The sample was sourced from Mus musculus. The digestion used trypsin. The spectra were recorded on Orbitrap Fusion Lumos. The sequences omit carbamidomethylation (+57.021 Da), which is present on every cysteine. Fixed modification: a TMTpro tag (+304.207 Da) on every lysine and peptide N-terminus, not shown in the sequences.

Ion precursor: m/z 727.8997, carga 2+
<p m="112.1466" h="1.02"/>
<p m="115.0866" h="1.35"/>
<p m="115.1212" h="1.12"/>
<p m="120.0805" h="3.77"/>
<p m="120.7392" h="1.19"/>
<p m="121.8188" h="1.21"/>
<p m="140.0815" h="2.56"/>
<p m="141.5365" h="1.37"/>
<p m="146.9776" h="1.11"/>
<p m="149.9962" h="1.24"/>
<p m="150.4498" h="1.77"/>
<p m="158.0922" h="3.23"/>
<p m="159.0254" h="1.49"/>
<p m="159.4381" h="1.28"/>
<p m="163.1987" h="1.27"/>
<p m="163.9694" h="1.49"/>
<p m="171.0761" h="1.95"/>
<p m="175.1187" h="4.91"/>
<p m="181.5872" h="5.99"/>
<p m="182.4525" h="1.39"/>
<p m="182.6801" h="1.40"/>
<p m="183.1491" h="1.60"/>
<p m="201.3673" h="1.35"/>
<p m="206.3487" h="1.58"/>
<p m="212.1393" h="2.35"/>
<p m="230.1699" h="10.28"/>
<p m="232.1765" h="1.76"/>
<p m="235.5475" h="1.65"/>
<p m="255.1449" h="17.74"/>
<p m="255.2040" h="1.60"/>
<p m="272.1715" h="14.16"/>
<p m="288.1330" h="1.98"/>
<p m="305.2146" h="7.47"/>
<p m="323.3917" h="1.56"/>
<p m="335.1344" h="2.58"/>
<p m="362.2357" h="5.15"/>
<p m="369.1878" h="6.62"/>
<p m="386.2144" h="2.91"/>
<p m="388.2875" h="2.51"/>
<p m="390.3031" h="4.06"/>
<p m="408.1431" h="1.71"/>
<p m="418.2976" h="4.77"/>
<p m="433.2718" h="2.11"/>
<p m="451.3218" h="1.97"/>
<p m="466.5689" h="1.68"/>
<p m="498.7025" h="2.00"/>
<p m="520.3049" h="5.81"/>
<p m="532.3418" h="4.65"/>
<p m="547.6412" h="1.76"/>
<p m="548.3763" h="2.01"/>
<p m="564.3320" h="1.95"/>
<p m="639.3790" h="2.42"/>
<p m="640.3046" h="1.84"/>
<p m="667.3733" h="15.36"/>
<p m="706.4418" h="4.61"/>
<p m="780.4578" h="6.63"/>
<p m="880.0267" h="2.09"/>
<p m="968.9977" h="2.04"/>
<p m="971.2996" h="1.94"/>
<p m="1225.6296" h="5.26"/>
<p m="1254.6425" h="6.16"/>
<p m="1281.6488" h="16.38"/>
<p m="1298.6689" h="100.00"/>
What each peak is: {"F immonium": 120.0805, "y1-NH3": 158.0922, "y1": 175.1187, "y2-NH3": 255.1449, "y2": 272.1715, "cleaved tag": 305.2146, "b1": 362.2357, "y3-NH3": 369.1878, "y3": 386.2144, "b2": 433.2718, "b3": 520.3049, "a4": 639.3790, "b4": 667.3733, "b5": 780.4578}
Ranking:
* GASFITSTNPR - confident
Molecular formula: C57[13C]7H104N16[15N]2O20; Precursor mass error: -0.1 ppm; Explained intensity: 30%; Backbone bonds with an ion: 8 of 10; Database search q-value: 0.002; From protein: DNA ligase 3 (Lig3, P97386); Organism: Mus musculus; Observed mass: 1453.785 Da; Order not shown by the fragments: T6-T8